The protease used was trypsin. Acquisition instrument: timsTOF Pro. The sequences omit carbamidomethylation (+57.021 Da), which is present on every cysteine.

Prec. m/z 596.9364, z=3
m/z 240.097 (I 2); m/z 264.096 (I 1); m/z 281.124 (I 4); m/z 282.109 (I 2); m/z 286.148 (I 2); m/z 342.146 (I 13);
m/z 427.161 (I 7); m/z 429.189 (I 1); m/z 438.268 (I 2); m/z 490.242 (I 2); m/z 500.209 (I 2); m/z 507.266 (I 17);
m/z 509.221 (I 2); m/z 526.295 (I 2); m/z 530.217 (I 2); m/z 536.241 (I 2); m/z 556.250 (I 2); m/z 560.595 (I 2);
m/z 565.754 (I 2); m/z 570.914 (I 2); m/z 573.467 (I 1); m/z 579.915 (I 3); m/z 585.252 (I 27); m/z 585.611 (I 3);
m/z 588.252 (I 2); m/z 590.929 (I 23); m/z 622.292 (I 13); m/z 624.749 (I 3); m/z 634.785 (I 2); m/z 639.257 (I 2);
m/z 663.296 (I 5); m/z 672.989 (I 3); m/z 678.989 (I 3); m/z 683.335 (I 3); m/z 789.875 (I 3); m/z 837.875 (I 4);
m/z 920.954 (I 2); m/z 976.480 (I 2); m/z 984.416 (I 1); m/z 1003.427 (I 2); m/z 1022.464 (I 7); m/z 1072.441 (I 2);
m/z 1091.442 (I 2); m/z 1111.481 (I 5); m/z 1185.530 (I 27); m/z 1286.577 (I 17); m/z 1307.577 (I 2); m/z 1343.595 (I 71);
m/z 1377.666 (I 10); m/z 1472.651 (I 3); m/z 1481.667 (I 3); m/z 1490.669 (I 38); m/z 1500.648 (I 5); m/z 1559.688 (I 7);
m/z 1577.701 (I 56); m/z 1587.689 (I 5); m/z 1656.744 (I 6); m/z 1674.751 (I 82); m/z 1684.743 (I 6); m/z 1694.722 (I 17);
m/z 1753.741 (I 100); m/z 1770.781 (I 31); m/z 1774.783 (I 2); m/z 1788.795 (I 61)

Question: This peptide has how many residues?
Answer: 15 residues in total.

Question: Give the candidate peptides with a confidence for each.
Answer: NPSFGTYRDEN(deam)GFQR [very high, 99%]

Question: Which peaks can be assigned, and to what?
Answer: y4 at 507.266; y5 at 622.292; y8 at 1022.464; y9 at 1185.530; y10 at 1286.577; y11 at 1343.595; y12 at 1490.669; y13 at 1577.701; y14 at 1674.751; y14^2 at 837.875; y2-NH3 at 286.148; y4-NH3 at 490.242; y10-H2O^2 at 634.785; y11-H2O^2 at 663.296; y12-H2O at 1472.651; y13-H2O at 1559.688; y14-H2O at 1656.744; b3-H2O at 281.124; b3-NH3 at 282.109; parent-H2O^3 at 590.929; parent at 1788.795

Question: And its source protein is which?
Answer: TonB-dependent outer membrane receptor ChvT (chvT, A0A0H3CCA6), residues 330 to 344.

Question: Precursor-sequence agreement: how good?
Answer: We calculate m/z 596.9361, so the error is +0.6 ppm.